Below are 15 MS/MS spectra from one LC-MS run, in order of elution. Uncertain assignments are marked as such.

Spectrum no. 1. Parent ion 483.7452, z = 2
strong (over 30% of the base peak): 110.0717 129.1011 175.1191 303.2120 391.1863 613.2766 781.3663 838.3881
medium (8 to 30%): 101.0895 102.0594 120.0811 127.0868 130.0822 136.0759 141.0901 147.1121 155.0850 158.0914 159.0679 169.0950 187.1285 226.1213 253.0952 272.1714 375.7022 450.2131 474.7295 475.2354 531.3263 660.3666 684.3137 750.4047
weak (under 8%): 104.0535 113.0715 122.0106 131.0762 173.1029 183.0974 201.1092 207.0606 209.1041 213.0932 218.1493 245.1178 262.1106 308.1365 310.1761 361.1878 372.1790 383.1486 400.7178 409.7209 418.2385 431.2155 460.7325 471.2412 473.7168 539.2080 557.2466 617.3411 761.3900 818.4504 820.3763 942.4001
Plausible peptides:
  KGPAYGMSR [99%]
Chemical formula: C41H67N13O12S
Mass error: +0.6 ppm
Bonds covered: 6 of 8
Organism: Gallus gallus
Fragment matches: y1 175.1191, y4 450.2131, y5 613.2766, y6 684.3137, y7 781.3663, y7 2+ 391.1863, y8 838.3881, y1-NH3 158.0914, y8-H2O 820.3763, b2-NH3 169.0950, parent-NH3 2+ 475.2354, imm M 104.0535, imm Y 136.0759

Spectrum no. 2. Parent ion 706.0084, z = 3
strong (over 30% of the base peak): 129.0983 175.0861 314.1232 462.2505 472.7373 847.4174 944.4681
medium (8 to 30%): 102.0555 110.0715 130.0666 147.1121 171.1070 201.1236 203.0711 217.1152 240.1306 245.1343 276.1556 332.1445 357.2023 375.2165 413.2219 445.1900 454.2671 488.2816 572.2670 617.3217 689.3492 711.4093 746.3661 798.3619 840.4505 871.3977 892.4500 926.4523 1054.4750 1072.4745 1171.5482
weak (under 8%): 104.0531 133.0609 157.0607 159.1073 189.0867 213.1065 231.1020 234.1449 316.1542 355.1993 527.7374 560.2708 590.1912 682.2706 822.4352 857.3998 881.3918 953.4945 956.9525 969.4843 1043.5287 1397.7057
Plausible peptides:
  DSEEEKPKEVPTEENQVK with an M+1 precursor [99%]
Chemical formula: C88H143N23O37
Bonds covered: 11 of 17
Organism: Gallus gallus
Fragment matches: y1 147.1121, y4 488.2816, y5 617.3217, y6 746.3661, y7 847.4174, y8 944.4681, y8 2+ 472.7373, y9 1043.5287, y12 1397.7057, y15 2+ 892.4500, b5 590.1912, b9 1072.4745, b10 1171.5482, b15 2+ 871.3977, y8-H2O 926.4523, b9-H2O 1054.4750, b9-H2O 2+ 527.7374, int EKP 355.1993, int PKEV 454.2671, imm E 102.0555

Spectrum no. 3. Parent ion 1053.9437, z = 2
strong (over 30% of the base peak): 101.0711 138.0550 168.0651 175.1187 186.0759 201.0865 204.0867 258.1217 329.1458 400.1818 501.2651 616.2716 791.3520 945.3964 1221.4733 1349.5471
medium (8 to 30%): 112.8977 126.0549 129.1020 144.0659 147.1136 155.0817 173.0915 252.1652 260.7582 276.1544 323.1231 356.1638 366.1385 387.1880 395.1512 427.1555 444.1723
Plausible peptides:
  AEQAEDLQDDAEGGNSAEEK with an M+1 precursor [90%]
Chemical formula: C82H128N24O41
Bonds covered: 8 of 19
Organism: Gallus gallus
Fragment matches: y1 147.1136, y2 276.1544, y8 791.3520, y12 1221.4733, y13 1349.5471, b2 201.0865, b3 329.1458, b4 400.1818, y1-H2O 129.1020, y3-H2O 387.1880, a2 173.0915, int QAED 444.1723, imm Q 101.0711

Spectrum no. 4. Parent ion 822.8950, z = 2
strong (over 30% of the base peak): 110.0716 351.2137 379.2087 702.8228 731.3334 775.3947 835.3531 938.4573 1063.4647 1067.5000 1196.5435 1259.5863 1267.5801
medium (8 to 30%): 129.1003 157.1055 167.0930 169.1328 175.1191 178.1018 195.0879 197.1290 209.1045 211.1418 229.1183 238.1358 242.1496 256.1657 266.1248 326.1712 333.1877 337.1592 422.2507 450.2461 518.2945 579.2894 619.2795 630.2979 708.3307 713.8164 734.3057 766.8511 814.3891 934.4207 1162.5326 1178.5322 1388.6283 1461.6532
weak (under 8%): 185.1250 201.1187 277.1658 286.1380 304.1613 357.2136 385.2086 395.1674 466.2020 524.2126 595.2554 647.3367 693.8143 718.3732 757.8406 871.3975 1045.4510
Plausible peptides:
  GVVEPVEVTDNGDGTR with an M+1 precursor [99%]
Chemical formula: C67H110N20O28
Bonds covered: 10 of 15
Fragment matches: y1 175.1191, y3 333.1877, y6 619.2795, y7 734.3057, y8 835.3531, y9 934.4207, y10 1063.4647, y11 1162.5326, y12 1259.5863, y12 2+ 630.2979, y13 1388.6283, b3 256.1657, b4 385.2086, y10-H2O 1045.4510, a2 129.1003, a4 357.2136, int VEP 326.1712

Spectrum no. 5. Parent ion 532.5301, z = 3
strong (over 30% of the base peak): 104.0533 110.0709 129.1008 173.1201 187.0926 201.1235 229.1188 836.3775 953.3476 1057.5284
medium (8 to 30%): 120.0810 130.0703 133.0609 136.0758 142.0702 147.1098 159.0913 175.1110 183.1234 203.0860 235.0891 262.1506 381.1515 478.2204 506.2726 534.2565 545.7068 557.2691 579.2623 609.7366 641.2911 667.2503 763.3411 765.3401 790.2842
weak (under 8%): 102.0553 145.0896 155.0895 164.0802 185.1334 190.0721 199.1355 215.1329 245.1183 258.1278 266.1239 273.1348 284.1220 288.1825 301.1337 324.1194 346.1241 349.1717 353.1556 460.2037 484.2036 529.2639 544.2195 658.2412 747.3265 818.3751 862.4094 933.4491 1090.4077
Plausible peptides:
  MMN(deam)GAHYC(mmts)YSESR [90%]
Chemical formula: C64H94N18O22S4
Mass error: +0.7 ppm
Bonds covered: 8 of 12
Fragment matches: y2 262.1506, y4 478.2204, y5 641.2911, y6 790.2842, y7 953.3476, y8 1090.4077, y8 2+ 545.7068, y10 2+ 609.7366, y11 2+ 667.2503, y3-H2O 2+ 187.0926, y11-H2O 2+ 658.2412, int GAH 266.1239, int N(deam)GAH 381.1515, imm E 102.0553, imm M 104.0533, imm H 110.0709, imm Y 136.0758

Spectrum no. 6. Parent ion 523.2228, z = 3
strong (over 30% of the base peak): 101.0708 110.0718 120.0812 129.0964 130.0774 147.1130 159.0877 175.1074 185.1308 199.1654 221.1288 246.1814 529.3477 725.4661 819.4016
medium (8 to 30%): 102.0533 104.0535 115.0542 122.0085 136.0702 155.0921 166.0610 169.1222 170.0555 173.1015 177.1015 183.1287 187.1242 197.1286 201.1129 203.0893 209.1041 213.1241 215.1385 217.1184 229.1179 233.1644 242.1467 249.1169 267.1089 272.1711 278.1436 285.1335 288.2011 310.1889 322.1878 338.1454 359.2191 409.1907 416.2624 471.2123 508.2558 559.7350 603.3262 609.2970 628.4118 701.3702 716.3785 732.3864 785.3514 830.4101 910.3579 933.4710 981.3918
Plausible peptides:
  TFAEHAVEGDC(mmts)DVK with an M+1 precursor [45%]
  other [55%]
Fragment matches: y1 147.1130, y2 246.1814, y8 910.3579, y10 2+ 559.7350, a2 221.1288, int AEH 338.1454, imm H 110.0718, imm F 120.0812

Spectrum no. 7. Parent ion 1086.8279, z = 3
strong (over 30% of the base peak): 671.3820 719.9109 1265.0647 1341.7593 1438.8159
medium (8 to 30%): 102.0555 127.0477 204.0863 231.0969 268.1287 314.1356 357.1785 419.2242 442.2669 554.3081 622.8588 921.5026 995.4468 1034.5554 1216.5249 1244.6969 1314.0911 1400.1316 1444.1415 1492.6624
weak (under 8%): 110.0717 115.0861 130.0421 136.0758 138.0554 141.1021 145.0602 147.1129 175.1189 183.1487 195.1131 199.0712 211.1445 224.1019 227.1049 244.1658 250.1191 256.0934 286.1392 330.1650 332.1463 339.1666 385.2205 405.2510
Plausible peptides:
  GSEPSTAVADDDDDDEEAPPPIIAPRPDHTK with an M+1 precursor [90%]
Chemical formula: C136H209N37O56
Bonds covered: 11 of 30
Organism: Gallus gallus
Fragment matches: y1 147.1129, y3 385.2205, y8 921.5026, y9 1034.5554, y11 1244.6969, y11 2+ 622.8588, y12 1341.7593, y12 2+ 671.3820, y13 1438.8159, y13 2+ 719.9109, y23 2+ 1265.0647, y27 2+ 1444.1415, y28 2+ 1492.6624, b2 145.0602, b2-H2O 127.0477, b3-H2O 256.0934, int PI-CO 183.1487, int PP 195.1131, int PI 211.1445, int PST-H2O 268.1287, int PST 286.1392, int SEP 314.1356, int PSTA 357.1785, int PPPI 405.2510, imm E 102.0555, imm H 110.0717

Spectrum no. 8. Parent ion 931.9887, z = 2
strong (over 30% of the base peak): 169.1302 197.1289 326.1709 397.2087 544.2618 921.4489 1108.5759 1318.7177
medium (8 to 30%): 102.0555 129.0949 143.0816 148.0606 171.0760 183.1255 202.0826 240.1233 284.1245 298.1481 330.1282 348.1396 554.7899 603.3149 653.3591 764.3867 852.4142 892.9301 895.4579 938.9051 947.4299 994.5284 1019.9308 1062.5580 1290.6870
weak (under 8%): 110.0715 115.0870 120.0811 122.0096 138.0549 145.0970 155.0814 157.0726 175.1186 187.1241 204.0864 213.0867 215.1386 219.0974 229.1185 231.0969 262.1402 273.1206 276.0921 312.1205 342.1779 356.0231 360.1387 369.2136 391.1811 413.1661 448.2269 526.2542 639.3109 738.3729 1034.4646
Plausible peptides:
  KQPAEVGGQVNPIPVEAE with an M+1 precursor [99%]
Chemical formula: C81H132N22O28
Bonds covered: 9 of 17
Fragment matches: y1 148.0606, y2 219.0974, y3 348.1396, y5 544.2618, b6 653.3591, b9 895.4579, b9 2+ 448.2269, b10 994.5284, b11 1108.5759, b11 2+ 554.7899, b12 2+ 603.3149, b13 1318.7177, y3-H2O 330.1282, y5-H2O 526.2542, y13-H2O 1290.6870, int PVE 326.1709, int QVN 342.1779, int PAEV 397.2087, imm E 102.0555

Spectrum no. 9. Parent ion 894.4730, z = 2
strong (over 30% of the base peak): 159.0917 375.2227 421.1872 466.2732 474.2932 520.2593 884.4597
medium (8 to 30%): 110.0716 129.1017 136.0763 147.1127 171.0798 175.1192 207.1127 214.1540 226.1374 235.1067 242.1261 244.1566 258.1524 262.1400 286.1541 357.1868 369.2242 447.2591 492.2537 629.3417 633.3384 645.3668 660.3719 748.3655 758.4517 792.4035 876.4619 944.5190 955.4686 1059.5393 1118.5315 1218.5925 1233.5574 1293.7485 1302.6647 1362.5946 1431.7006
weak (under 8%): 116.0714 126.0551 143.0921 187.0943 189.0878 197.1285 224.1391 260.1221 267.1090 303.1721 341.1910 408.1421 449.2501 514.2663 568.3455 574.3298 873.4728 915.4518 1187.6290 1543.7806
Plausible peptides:
  QLLEDKDADIAGLTQR with an M+2 precursor [99%]
Chemical formula: C75H128N22O28
Bonds covered: 11 of 15
Fragment matches: y1 175.1192, y2 303.1721, y5 574.3298, y6 645.3668, y7 758.4517, y8 873.4728, y9 944.5190, y10 1059.5393, y11 1187.6290, y12 1302.6647, y13 1431.7006, y2-NH3 286.1541, b2-H2O 224.1391, b4-H2O 466.2732, a2 214.1540, parent-H2O 2+ 884.4597

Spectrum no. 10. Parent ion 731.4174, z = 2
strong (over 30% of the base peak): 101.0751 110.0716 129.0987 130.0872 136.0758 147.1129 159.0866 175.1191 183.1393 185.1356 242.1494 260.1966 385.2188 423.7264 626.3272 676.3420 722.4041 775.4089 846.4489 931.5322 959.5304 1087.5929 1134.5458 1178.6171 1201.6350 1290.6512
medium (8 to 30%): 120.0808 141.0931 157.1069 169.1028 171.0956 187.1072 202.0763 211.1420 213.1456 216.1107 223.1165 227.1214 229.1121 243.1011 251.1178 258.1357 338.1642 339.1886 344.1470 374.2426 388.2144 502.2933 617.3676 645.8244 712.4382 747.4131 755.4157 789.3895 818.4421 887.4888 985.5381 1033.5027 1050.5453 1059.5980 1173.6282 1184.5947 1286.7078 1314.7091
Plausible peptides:
  RLDYQVALQNLK with an M+1 precursor [99%]
Chemical formula: C65H109N19O19
Bonds covered: 8 of 11
Organism: Gallus gallus
Fragment matches: y1 147.1129, y2 260.1966, y3 374.2426, y4 502.2933, b3 385.2188, b5 676.3420, b6 775.4089, b7 846.4489, b7 2+ 423.7264, b8 959.5304, b9 1087.5929, b10 1201.6350, b11 1314.7091, y1-NH3 130.0872, y10-H2O 1173.6282, y11-H2O 1286.7078, b10-NH3 1184.5947, a6 747.4131, a8 931.5322, a9 1059.5980, parent-NH3 2+ 722.4041, int LQ 242.1494, imm Y 136.0758

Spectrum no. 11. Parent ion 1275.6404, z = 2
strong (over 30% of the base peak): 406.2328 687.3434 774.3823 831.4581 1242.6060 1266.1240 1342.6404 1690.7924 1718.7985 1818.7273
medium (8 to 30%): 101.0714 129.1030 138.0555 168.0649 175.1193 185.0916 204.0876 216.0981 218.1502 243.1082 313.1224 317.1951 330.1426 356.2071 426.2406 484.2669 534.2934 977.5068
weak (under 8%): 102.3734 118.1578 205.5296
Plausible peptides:
  RAQQGPPEIYSDTQFPSLQSTAK with an M+1 precursor [90%]
Chemical formula: C111H173N31O38
Bonds covered: 8 of 22
Organism: Gallus gallus
Fragment matches: y2 218.1502, y4 406.2328, y5 534.2934, y8 831.4581, b3 356.2071, b4 484.2669, b9 977.5068, b12 1342.6404, b15 1718.7985, y1-H2O 129.1030, parent-H2O 2+ 1266.1240, int PS 185.0916, int QS 216.0981, imm Q 101.0714

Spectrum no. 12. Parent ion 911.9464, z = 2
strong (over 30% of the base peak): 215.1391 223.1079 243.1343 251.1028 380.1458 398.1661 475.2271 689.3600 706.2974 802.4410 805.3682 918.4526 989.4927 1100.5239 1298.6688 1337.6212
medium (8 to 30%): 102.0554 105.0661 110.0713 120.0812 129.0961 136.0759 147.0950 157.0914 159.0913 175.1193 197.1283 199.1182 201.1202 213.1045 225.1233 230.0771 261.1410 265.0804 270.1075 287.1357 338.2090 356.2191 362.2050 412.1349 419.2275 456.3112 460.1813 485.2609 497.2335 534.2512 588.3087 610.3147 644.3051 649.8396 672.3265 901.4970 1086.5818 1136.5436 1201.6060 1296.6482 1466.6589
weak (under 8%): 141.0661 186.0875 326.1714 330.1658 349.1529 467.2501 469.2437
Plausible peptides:
  ELLESNFALVGDDGTNK with an M+1 precursor [99%]
Chemical formula: C78H124N20O30
Bonds covered: 11 of 16
Organism: Gallus gallus
Fragment matches: y3 362.2050, y4 419.2275, y5 534.2512, y7 706.2974, y8 805.3682, y9 918.4526, y10 989.4927, y11 1136.5436, y13 1337.6212, y14 1466.6589, b2 243.1343, b3 356.2191, b4 485.2609, b2-H2O 225.1233, b3-H2O 338.2090, b4-H2O 467.2501, a1 102.0554, a2 215.1391, int LES 330.1658, int SNF 349.1529, imm F 120.0812

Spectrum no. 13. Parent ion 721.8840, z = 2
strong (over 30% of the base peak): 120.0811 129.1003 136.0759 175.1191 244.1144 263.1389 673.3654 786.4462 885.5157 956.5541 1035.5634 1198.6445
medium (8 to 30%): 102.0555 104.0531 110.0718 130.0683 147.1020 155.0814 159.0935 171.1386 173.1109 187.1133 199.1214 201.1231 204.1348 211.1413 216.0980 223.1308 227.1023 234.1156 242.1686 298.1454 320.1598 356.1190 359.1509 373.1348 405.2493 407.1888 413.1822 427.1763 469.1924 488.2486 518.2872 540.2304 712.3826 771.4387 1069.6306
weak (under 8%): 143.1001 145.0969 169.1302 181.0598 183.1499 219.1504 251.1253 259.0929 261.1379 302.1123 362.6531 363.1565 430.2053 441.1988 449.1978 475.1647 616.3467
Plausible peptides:
  QDELAVLGQELAR with an M+1 precursor [99%]
Chemical formula: C61H104N18O22
Bonds covered: 7 of 12
Fragment matches: y1 175.1191, y5 616.3467, y6 673.3654, y7 786.4462, y8 885.5157, y9 956.5541, y10 1069.6306, b3 373.1348, b4-NH3 469.1924, b5-NH3 540.2304, a2 216.0980, parent-H2O 2+ 712.3826, imm E 102.0555

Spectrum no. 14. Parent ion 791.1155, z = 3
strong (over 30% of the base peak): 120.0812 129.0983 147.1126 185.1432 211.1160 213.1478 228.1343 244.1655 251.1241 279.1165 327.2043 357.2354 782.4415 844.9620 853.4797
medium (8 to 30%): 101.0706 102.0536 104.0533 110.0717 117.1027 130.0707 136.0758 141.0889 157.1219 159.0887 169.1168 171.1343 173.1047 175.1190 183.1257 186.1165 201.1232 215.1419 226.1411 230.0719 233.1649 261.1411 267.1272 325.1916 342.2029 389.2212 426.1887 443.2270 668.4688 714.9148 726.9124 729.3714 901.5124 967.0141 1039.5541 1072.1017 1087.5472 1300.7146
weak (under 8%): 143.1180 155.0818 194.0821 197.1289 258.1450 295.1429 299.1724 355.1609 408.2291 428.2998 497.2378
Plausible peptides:
  VQVLELPYKGDDITMVLVLPK with an M+1 precursor [90%]
Chemical formula: C110H184N24O31S
Bonds covered: 9 of 20
Fragment matches: y1 147.1126, y2 244.1655, y6 668.4688, y12 1300.7146, y13 2+ 714.9148, y15 2+ 844.9620, y16 2+ 901.5124, y19 2+ 1072.1017, b2 228.1343, b3 327.2043, int VLE 342.2029, int PYK 389.2212, imm Q 101.0706, imm E 102.0536, imm M 104.0533, imm Y 136.0758

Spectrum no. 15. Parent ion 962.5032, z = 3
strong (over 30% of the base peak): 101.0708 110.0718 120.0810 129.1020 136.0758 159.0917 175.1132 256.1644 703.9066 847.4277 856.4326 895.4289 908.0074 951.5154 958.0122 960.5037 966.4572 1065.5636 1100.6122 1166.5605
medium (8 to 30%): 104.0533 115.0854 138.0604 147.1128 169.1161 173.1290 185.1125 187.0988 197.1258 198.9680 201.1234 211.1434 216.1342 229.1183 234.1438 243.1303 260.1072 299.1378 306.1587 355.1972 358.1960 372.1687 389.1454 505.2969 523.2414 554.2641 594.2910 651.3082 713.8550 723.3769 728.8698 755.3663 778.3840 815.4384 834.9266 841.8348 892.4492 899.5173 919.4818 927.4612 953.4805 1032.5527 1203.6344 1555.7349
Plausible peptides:
  EVQELQLEREMALAANRSLAEQNLK with an M+2 precursor [55%]
  YAHWVVSQPPDTYLKPLMTELLQR [5%]
  other [40%]
More than one sequence is compatible with the scan.
Fragment matches (first sequence): y1 147.1128, y15 2+ 815.4384, y17 2+ 958.0122, b2 229.1183, b15 2+ 856.4326, y1-H2O 129.1020, b15-H2O 2+ 847.4277, a2 201.1234, imm Q 101.0708, imm M 104.0533

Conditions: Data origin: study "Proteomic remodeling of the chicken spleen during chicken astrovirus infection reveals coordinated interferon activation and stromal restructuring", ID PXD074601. Organism(s): Gallus gallus. Experimental condition: strain: specific-pathogen-free White Leghorn; material: spleen; time: 4 days post-infection. Protease: trypsin. The experiment used Q Exactive as its mass spectrometer.